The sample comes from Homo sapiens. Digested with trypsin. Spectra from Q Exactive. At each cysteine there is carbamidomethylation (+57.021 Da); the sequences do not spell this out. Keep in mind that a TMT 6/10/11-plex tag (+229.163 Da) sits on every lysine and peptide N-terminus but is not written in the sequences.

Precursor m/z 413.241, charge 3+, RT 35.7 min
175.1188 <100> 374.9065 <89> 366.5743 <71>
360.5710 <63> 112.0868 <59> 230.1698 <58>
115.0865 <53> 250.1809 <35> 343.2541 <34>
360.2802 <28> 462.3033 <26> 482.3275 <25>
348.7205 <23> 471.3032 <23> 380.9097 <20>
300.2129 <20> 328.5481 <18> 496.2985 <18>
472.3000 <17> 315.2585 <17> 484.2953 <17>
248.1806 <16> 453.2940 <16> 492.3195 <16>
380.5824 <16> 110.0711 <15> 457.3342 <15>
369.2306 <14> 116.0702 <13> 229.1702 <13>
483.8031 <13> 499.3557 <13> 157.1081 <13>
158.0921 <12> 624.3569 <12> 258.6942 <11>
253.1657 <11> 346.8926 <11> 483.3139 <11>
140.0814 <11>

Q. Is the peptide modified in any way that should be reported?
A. Yes, phosphorylation on S4.

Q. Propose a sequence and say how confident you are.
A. LRQS(+79.97)LRR
Reliability: fairly high

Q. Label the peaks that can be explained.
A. y1+ +R = 175.1188, b1+ +L = 343.2541, b2+ +R = 499.3557, b2++ = 250.1809, y1-H2O+ = 157.1081, y1-NH3+ = 158.0921, b2-NH3+ = 482.3275, b4-H3PO4++ = 348.7205, b6-H3PO4++ = 483.3139, a1+ = 315.2585, p-H3PO4+++ = 380.5824, imm. R-NH3 = 112.0868, intact tag = 230.1698

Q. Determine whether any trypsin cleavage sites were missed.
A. 2 altogether: after R2 and R6.

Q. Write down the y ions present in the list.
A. y1.

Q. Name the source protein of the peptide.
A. Meiosis regulator and mRNA stability factor 1 (MARF1, Q9Y4F3), residues 429 to 435; it is shared, with other genes numbering 1.

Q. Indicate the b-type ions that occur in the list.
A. b1 and b2.